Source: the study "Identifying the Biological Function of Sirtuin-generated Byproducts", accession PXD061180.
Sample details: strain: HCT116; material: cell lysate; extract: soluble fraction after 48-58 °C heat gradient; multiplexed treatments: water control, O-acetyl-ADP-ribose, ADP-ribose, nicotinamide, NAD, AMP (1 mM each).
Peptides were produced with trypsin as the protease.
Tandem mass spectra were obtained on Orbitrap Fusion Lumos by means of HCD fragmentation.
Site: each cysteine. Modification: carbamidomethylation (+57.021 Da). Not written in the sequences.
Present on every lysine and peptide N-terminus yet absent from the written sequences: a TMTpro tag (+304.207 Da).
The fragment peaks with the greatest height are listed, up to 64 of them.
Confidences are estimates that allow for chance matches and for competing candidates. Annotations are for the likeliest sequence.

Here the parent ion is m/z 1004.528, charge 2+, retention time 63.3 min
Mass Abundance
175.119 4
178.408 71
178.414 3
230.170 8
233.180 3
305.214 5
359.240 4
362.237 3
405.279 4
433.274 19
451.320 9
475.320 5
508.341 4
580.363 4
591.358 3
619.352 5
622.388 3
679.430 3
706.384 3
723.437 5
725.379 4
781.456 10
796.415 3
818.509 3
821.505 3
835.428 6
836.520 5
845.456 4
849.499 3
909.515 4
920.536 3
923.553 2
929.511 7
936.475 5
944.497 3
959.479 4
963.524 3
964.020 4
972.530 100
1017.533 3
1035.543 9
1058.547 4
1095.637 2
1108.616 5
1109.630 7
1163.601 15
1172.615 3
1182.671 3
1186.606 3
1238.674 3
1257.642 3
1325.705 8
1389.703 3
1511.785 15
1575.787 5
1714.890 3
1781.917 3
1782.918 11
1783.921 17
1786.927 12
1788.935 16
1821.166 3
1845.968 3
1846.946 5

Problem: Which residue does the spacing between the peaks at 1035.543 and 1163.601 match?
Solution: They sit 128.058 apart, and that matches glutamine (Q) (residue mass 128.059).

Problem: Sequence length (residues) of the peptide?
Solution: Residue count: 14.

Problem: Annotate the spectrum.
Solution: y1 = 175.119; y3 = 359.240; y7 = 845.456; y12 = 1389.703; y13 = 1575.787; b1 = 433.274; b2 = 619.352; b3 = 706.384; b4 = 835.428; b5 = 936.475; b6 = 1035.543; b7 = 1163.601; y7-CH4SO = 781.456; y8-CH4SO = 909.515; y10-CH4SO = 1109.630; y11-CH4SO = 1238.674; y12-CH4SO = 1325.705; y13-CH4SO = 1511.785; b6-H2O = 1017.533; a1 = 405.279; a2 = 591.358; parent-CH4SO++ = 972.530; cleaved tag = 305.214

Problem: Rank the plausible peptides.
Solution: QWSETVQPIM(ox)EALR
Probability: 98%

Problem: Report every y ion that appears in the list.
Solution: y1, y3, y7, y12 and y13.

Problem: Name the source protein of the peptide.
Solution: COP9 signalosome complex subunit 8 (COPS8, Q99627), residues 97 to 110.

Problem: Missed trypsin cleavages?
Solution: There are none.

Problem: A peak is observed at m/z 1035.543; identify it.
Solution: m/z 1035.543 is b6: the first 6 residues (QWSETV), charge 1+.